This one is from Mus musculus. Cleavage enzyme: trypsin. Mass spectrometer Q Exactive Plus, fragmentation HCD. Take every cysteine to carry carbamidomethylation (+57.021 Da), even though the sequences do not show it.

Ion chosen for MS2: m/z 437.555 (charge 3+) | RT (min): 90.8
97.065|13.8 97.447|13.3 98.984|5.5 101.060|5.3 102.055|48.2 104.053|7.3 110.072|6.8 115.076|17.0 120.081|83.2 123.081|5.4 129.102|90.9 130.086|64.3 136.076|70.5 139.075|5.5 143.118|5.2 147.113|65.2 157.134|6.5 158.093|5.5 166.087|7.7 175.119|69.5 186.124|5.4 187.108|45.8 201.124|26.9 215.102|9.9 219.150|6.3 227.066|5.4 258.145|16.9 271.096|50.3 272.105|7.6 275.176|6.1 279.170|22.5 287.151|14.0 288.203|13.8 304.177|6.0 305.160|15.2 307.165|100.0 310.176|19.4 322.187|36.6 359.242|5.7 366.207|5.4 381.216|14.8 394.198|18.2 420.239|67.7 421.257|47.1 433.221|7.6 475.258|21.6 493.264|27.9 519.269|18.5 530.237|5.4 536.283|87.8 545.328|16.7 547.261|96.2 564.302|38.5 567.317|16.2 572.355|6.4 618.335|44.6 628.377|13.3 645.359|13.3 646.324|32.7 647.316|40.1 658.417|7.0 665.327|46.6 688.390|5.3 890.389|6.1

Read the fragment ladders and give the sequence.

Precursor m/z 437.555, charge 3+, neutral mass 1309.643 Da.

The y ladder begins at 19.018 (water plus a proton) and is read from the C-terminus:
y1 175.119: +156.101 = R
y2 322.187: +147.068 = F
y3 421.257: +99.070 = V
y4 536.283: +115.026 = D
y5 665.327: +129.044 = E
The gap from the last y ion to the whole peptide (MH+) is 645.32, which corresponds to an unread stretch

b series, read from the N-terminus, beginning at a proton (1.007):
b2 304.177: +303.170 = a gap that may be F + R (this step gives no order)
b3 433.221: +129.044 = E
b4 547.261: +114.040 = N
b5 646.324: +99.063 = V

Putting the steps together: [303.170]ENVEDVFR. This is not a full sequence.

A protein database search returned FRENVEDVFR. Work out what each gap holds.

- FR: calculated 303.170, observed 303.170
Its calculated mass is 1309.641 Da, and the precursor gives 1309.643.

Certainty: very strong
What each peak is:
mz,ion
102.055,immonium E
120.081,immonium F
158.093,y1-17
175.119,y1
287.151,b2-17
304.177,b2
305.160,y2-17
322.187,y2
421.257,y3
433.221,b3
519.269,a4
530.237,b4-17
536.283,y4
547.261,b4
618.335,a5
646.324,b5
647.316,y5-18
665.327,y5